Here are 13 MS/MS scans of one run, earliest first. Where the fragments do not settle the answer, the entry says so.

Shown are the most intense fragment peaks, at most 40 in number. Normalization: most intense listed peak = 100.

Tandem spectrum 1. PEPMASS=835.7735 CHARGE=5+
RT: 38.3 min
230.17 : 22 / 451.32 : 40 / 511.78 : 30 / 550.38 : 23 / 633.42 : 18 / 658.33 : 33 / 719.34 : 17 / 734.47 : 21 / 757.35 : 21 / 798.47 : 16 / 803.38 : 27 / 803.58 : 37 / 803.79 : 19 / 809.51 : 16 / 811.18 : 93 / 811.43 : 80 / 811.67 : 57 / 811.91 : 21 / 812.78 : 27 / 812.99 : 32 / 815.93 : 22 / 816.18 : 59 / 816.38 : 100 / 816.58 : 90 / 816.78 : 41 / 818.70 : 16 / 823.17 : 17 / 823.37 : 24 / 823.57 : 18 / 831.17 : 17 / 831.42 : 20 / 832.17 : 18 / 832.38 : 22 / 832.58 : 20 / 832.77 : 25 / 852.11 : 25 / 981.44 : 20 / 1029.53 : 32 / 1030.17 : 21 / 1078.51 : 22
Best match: (tmtpro)-RHEEQQRELEEEEENSDEDELDS(ph)HTM(ox)VK(tmtpro)
Probability correct: 0.35
Close rivals: (tmtpro)-RHEEQQRELEEEEENS(ph)DEDELDSHTM(ox)VK(tmtpro) (0.20)
Peak annotations (first sequence): y1 at 451.32 | y2 at 550.38 | y3-CH4SO at 633.42 | b14+++ at 719.34 | y4-CH4SO at 734.47 | b15+++ at 757.35 | y4 at 798.47 | y11-H3PO4++ at 803.38 | b10-NH3++ at 811.91 | precursor-H3PO4^5 at 816.18 | precursor-H3PO4^5 iso1 at 816.38 | precursor-H3PO4^5 iso2 at 816.58 | precursor-H3PO4^5 iso3 at 816.78 | precursor-H2O^5 at 832.17 | precursor-H2O^5 iso1 at 832.38 | precursor-H2O^5 iso2 at 832.58 | precursor-H2O^5 iso3 at 832.77 | b14++ at 1078.51

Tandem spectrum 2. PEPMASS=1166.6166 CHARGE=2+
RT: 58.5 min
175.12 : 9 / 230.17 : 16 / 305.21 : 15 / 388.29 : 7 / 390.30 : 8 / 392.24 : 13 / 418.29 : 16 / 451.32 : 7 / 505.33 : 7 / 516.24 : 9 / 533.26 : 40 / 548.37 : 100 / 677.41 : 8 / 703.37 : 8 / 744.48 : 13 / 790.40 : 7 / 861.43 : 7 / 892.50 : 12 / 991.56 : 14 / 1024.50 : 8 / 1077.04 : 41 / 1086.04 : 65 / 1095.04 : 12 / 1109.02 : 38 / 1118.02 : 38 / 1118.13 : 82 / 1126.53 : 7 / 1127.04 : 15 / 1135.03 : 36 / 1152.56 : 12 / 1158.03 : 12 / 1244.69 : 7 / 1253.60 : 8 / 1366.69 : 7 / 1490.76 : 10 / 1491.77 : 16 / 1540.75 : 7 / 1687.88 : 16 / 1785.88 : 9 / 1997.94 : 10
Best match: (tmtpro)-ISTASQVSQGTGS(ph)PVPK(tmtpro)
Probability correct: 0.80
Close rivals: (tmtpro)-ISTASQVS(ph)QGTGSPVPK(tmtpro) (0.10); (tmtpro)-ISTASQVSQGT(ph)GSPVPK(tmtpro) (0.05)
Peak annotations (first sequence): whole tag at 305.21 | a1 at 390.30 | b1 at 418.29 | y1 at 451.32 | b2 at 505.33 | y2 at 548.37 | b4 at 677.41 | y4 at 744.48 | b6 at 892.50 | b7 at 991.56 | b13-H3PO4 at 1490.76 | b13-H3PO4 iso1 at 1491.77

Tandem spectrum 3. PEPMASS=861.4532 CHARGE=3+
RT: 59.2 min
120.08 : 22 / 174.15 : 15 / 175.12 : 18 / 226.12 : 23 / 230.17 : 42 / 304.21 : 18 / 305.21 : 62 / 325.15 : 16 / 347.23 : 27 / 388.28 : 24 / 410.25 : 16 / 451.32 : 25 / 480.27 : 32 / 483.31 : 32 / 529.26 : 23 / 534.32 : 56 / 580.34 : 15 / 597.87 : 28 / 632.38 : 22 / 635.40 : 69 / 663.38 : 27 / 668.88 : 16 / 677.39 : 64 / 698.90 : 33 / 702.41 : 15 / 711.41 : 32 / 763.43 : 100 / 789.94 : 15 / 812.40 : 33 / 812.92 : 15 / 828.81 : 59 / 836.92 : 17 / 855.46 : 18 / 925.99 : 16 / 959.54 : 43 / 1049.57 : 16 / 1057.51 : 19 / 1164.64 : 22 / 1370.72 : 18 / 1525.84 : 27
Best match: (tmtpro)-K(tmtpro)IDAGTMAEPSAS(ph)PSK(tmtpro)
Probability correct: 0.95
Close rivals: -
Calculated monoisotopic mass: 2581.3644 Da; Matched intensity: 45%; Residues whose order the peaks leave open: K1-D3, A4-T6, P10-S11, A12-S13, P14-S15
Peak annotations: whole tag at 305.21 | y1 at 451.32 | y7-H3PO4++ at 480.27 | b3++ at 483.31 | y7++ at 529.26 | b6++ at 597.87 | y3 at 635.40 | b7++ at 663.38 | b8++ at 698.90 | b9++ at 763.43 | b11++ at 855.46 | y7-H3PO4 at 959.54 | y7 at 1057.51 | b9 at 1525.84

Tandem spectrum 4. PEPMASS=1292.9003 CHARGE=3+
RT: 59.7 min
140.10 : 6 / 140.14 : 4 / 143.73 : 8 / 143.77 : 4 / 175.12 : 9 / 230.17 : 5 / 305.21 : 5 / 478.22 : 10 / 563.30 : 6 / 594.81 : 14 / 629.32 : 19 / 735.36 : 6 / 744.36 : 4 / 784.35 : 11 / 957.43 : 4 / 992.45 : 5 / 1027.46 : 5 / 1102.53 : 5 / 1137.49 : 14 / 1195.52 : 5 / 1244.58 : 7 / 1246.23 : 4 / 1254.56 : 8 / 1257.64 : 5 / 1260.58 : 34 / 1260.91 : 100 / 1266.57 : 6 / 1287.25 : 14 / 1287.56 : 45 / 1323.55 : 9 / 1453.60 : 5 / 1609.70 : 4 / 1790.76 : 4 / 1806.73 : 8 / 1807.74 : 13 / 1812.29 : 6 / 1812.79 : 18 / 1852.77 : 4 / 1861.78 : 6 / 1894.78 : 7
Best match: (tmtpro)-NGSPSLGRDS(ph)PDTMLASPQEEGEGPSSTTESSER
Probability correct: 0.90
Close rivals: -
Calculated monoisotopic mass: 3875.6965 Da; Matched intensity: 30%; Residues whose order the peaks leave open: N1-S3, P4-D9, S10-D12, T13-A16, P18-E21, G22-E23, G24-E30, S31-E33
Peak annotations: y1 at 175.12 | whole tag at 305.21 | y4 at 478.22 | b3 at 563.30 | b9++ at 594.81 | b10-H3PO4++ at 629.32 | b12-H3PO4++ at 735.36 | b12++ at 784.35 | b16++ at 992.45 | b17-NH3++ at 1027.46 | y11 at 1137.49 | b10-H3PO4 at 1257.64 | y13 at 1323.55 | y17 at 1806.73 | y17 iso1 at 1807.74

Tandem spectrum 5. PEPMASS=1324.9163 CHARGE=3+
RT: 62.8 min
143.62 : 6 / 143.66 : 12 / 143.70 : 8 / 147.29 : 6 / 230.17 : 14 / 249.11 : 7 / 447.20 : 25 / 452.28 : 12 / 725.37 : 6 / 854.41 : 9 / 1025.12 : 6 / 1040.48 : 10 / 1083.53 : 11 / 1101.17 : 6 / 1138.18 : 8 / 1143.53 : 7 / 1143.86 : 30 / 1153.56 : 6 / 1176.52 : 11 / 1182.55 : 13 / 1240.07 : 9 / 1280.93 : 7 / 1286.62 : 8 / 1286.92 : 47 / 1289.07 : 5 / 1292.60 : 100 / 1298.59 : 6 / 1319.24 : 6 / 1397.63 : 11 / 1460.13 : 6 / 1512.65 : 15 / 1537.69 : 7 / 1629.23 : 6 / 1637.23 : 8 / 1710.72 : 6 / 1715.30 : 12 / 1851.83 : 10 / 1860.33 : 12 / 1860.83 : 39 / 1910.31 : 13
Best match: (tmtpro)-FSGEEGEIEDDES(ph)GTENREEK(tmtpro)DNIQPTTE
Probability correct: 0.40
Close rivals: (tmtpro)-FSGEEGEIEDDES(ph)GTENREEK(tmtpro)DNLQPTTE (0.40); (tmtpro)-FSGEEGEIEDDESGT(ph)ENREEK(tmtpro)DNIQPTTE (0.10)
Peak annotations (first sequence): y2 at 249.11 | y4 at 447.20 | b1 at 452.28 | b4 at 725.37 | b5 at 854.41 | b7 at 1040.48 | b8 at 1153.56 | precursor-NH3+++ at 1319.24 | b10 at 1397.63 | b11 at 1512.65 | b13-H3PO4 at 1710.72

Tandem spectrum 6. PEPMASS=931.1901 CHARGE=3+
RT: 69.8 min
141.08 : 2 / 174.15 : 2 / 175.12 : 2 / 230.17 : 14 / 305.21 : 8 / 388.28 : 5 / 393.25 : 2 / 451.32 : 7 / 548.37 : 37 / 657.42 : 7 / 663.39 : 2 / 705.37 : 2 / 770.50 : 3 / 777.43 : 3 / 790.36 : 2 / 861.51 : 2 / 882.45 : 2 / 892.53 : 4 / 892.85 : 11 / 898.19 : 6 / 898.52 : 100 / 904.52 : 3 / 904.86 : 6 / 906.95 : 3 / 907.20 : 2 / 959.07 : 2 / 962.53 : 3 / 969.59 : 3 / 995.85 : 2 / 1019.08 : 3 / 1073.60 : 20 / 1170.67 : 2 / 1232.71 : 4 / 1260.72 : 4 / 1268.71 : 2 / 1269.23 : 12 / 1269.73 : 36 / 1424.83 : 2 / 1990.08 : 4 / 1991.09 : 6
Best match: (ac)-S(ph)LK(tmtpro)LQASNVTNK(tmtpro)NDPK(tmtpro)
Probability correct: 0.99
Close rivals: -
Calculated monoisotopic mass: 2790.5462 Da; Matched intensity: 70%; Residues whose order the peaks leave open: L2-K3, Q5-V9, T10-K12
Peak annotations: whole tag at 305.21 | y1 at 451.32 | y2 at 548.37 | b3-H3PO4 at 657.42 | y3 at 663.39 | b4-H3PO4 at 770.50 | y4 at 777.43 | y15+++ at 861.51 | precursor-H3PO4+++ at 898.52 | b12-H3PO4++ at 959.07 | y12++ at 962.53 | b6-H3PO4 at 969.59 | y13++ at 1019.08 | b14-H3PO4++ at 1073.60 | b8-H3PO4 at 1170.67 | b9-H3PO4 at 1269.73 | y7 at 1424.83

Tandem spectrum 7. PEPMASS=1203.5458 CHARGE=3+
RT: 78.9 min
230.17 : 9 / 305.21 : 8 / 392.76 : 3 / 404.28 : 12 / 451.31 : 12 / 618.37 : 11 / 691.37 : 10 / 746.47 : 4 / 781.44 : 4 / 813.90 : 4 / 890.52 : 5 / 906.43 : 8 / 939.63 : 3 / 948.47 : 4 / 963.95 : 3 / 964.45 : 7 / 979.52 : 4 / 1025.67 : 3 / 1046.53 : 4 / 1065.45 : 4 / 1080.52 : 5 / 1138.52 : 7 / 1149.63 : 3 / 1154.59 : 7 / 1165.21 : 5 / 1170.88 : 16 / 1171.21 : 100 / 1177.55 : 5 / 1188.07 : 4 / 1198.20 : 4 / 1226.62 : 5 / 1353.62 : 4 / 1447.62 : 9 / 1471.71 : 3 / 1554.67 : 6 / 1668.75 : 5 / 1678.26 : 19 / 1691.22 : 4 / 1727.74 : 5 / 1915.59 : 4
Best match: (tmtpro)-VVDYS(ph)QFQESDDADEDYGRDSGPPTK(tmtpro)
Probability correct: 0.70
Close rivals: (tmtpro)-VVDYSQFQES(ph)DDADEDYGRDSGPPTK(tmtpro) (0.20)
Peak annotations (first sequence): whole tag at 305.21 | b1 at 404.28 | y1 at 451.31 | b3 at 618.37 | y10++ at 691.37 | y4 at 746.47 | b4 at 781.44 | y6 at 890.52 | y14++ at 906.43 | y15++ at 963.95 | y15++ iso1 at 964.45 | precursor-H3PO4+++ at 1170.88

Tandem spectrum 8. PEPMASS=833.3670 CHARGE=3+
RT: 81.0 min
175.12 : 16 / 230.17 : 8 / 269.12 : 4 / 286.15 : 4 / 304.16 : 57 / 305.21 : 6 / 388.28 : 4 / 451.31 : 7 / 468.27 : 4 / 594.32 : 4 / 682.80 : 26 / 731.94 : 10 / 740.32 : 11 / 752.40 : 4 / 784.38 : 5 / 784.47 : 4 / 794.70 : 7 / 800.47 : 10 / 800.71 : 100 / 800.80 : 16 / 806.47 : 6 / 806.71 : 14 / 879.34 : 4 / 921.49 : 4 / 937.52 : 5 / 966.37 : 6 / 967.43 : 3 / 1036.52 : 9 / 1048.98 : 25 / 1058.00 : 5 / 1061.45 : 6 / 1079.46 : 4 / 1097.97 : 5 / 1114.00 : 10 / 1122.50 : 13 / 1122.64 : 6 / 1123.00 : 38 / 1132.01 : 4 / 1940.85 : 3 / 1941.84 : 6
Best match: (tmtpro)-YGS(ph)IVDDERLSAEEMDER
Probability correct: 0.99
Close rivals: -
Calculated monoisotopic mass: 2497.1005 Da; Matched intensity: 61%; Residues whose order the peaks leave open: G2-D6, E8-R9, A12-D16
Peak annotations: y1 at 175.12 | y2-H2O at 286.15 | y2 at 304.16 | whole tag at 305.21 | b1 at 468.27 | b3-H3PO4 at 594.32 | y11++ at 682.80 | y12++ at 740.32 | precursor-H3PO4+++ at 800.71 | b5-H3PO4 at 806.47 | y7 at 879.34 | b6-H3PO4 at 921.49 | y8 at 966.37 | b7-H3PO4 at 1036.52 | b16-H3PO4++ at 1048.98 | y9-H2O at 1061.45 | y9 at 1079.46 | b16++ at 1097.97

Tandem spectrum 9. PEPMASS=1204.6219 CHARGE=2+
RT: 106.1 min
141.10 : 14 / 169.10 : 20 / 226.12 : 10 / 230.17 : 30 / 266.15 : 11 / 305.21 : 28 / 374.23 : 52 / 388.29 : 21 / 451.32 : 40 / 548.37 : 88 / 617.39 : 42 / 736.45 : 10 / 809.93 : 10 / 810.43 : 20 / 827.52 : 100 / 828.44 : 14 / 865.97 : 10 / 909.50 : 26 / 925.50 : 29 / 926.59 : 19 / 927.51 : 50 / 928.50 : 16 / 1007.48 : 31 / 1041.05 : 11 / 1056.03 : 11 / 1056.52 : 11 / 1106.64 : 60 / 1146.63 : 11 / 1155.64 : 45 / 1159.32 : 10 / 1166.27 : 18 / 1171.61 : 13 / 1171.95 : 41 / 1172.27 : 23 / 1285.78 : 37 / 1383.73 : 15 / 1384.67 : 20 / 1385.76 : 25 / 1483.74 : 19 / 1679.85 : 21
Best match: (tmtpro)-S(ph)PQQTVPYVVPLS(ph)PK(tmtpro)
Probability correct: 0.99
Close rivals: -
Calculated monoisotopic mass: 2407.2451 Da; Matched intensity: 59%; Residues whose order the peaks leave open: S1-V6, P7-V9, L12-S13
Peak annotations: internal-PQ at 226.12 | whole tag at 305.21 | y1 at 451.32 | y2 at 548.37 | y3-H3PO4 at 617.39 | y4-H2O at 810.43 | y5-H3PO4 at 827.52 | y4 at 828.44 | y5 at 925.50 | y6-H3PO4 at 926.59 | b6-H3PO4 at 927.51 | b6-H2O at 1007.48 | precursor-H3PO4++ at 1155.64 | y9-H3PO4 at 1285.78 | y9 at 1383.73 | b9 at 1384.67 | b10-H3PO4 at 1385.76 | b10 at 1483.74

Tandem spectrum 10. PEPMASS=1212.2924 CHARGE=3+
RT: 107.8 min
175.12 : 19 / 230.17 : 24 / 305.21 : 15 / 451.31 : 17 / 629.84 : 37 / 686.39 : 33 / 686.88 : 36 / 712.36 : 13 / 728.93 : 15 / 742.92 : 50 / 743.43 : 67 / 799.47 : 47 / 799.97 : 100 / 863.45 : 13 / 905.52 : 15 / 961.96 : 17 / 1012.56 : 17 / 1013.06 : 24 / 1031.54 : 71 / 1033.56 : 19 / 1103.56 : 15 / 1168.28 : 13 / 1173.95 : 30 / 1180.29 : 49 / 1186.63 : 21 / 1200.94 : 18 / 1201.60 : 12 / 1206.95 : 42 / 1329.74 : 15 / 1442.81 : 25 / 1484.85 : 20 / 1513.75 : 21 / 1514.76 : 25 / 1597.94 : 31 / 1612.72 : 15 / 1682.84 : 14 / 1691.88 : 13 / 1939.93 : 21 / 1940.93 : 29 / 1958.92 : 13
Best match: (tmtpro)-SFGDK(tmtpro)DLILPNGGTPAGTSS(ph)PASSSSLLNR
Probability correct: 0.70
Close rivals: (tmtpro)-SFGDK(tmtpro)DLILPNGGTPAGTS(ph)SPASSSSLLNR (0.15)
Peak annotations (first sequence): y1 at 175.12 | whole tag at 305.21 | b6++ at 629.84 | b7++ at 686.39 | b7++ iso1 at 686.88 | b8++ at 742.92 | b8++ iso1 at 743.43 | b9++ at 799.47 | y8 at 863.45 | b14++ at 1012.56 | b14++ iso1 at 1013.06 | y10 at 1031.54 | b8 at 1484.85 | y16-H3PO4 at 1513.75 | y16-H3PO4 iso1 at 1514.76 | b9 at 1597.94 | y21-H3PO4 at 1939.93 | y21-H3PO4 iso1 at 1940.93

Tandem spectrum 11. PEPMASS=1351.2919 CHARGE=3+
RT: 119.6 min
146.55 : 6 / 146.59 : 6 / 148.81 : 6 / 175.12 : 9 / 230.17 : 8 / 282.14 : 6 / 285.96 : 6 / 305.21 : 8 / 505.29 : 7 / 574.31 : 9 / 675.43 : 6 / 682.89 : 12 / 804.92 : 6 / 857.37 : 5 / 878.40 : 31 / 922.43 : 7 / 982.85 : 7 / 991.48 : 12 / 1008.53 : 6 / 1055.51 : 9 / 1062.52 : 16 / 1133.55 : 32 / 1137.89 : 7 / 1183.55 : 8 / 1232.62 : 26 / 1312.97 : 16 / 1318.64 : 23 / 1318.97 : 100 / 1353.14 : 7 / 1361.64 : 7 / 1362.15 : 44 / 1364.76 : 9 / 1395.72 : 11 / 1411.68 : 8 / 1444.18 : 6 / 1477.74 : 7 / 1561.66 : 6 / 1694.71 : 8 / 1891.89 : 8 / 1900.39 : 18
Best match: (tmtpro)-AEEEDLAAVPFLAS(ph)DNEEEEDEK(tmtpro)GNSGSLIR
Probability correct: 0.90
Close rivals: -
Calculated monoisotopic mass: 4050.9080 Da; Matched intensity: 57%; Residues whose order the peaks leave open: A1-E2, E3-D5, P10-D15, N16-E19, E20-D21, E22-I30
Peak annotations: y1 at 175.12 | whole tag at 305.21 | b2 at 505.29 | y10++ at 682.89 | y12++ at 804.92 | b5 at 878.40 | b6 at 991.48 | y16++ at 1055.51 | b7 at 1062.52 | b8 at 1133.55 | b9 at 1232.62 | precursor-H3PO4+++ at 1318.64 | precursor-H3PO4+++ iso1 at 1318.97 | y22-H3PO4++ at 1361.64 | y10 at 1364.76

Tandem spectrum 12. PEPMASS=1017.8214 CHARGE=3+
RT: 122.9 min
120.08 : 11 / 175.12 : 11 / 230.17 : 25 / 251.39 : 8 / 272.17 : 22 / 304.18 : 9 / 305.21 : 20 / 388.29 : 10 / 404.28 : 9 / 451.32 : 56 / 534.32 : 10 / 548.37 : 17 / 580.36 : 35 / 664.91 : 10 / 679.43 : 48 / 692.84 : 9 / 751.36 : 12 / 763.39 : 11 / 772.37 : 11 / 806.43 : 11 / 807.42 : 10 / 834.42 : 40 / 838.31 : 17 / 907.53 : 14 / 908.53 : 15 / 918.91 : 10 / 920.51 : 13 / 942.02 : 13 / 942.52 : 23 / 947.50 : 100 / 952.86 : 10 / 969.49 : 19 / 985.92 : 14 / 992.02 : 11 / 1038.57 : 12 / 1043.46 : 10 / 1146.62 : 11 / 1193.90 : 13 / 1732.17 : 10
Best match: (tmtpro)-EQNSALPTS(ph)SQDEELMEVVEK(tmtpro)
Probability correct: 0.40
Close rivals: (tmtpro)-EQNSALPTSS(ph)QDEELMEVVEK(tmtpro) (0.35); (tmtpro)-EQNSALPT(ph)SSQDEELMEVVEK(tmtpro) (0.15)
Peak annotations (first sequence): whole tag at 305.21 | y1 at 451.32 | a2 at 534.32 | y2 at 580.36 | y3 at 679.43 | b4 at 763.39 | a5 at 806.43 | b5 at 834.42 | y5 at 907.53 | y5 iso1 at 908.53 | b6 at 947.50 | y6 at 1038.57

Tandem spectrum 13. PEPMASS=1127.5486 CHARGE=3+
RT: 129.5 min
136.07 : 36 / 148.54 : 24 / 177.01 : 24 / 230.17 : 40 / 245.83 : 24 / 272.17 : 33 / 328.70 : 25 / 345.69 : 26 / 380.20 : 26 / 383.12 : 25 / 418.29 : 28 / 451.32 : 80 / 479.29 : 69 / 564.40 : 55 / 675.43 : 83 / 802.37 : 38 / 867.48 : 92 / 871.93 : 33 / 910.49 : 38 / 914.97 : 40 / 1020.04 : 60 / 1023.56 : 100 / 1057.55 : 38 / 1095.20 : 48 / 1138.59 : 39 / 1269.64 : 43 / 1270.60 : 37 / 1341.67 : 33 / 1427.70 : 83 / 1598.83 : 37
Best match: (tmtpro)-RNDS(ph)IYEASSLYGISAMDGVPFTLHPR
Probability correct: 0.85
Close rivals: -
Calculated monoisotopic mass: 3379.6233 Da; Matched intensity: 34%; Residues whose order the peaks leave open: R1-D3, S4-I14, S15-M17, G19-V20, P21-H25, P26-R27
Peak annotations: imm. Y at 136.07 | y2 at 272.17 | b3++ at 345.69 | b4-H3PO4++ at 380.20 | y7 at 867.48 | b13-H3PO4++ at 871.93 | y9 at 1023.56 | y10 at 1138.59 | y13 at 1427.70

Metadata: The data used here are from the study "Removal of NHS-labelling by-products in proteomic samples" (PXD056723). The study covers Homo sapiens and Bos taurus. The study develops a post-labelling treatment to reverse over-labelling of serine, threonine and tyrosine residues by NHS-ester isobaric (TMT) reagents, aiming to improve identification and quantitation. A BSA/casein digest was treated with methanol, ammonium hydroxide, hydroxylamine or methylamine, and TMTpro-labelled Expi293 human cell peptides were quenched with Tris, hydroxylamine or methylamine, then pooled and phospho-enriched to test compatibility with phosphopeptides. Conditions of this sample: strain: Expi293; material: cell line tryptic peptides; treatment: pooled quench conditions; extract: phosphopeptide enriched (Zr IMAC); pooled channels: Tris, hydroxylamine, methylamine quench. Protein cleavage by trypsin. Mass spectrometer Orbitrap Ascend, fragmentation HCD.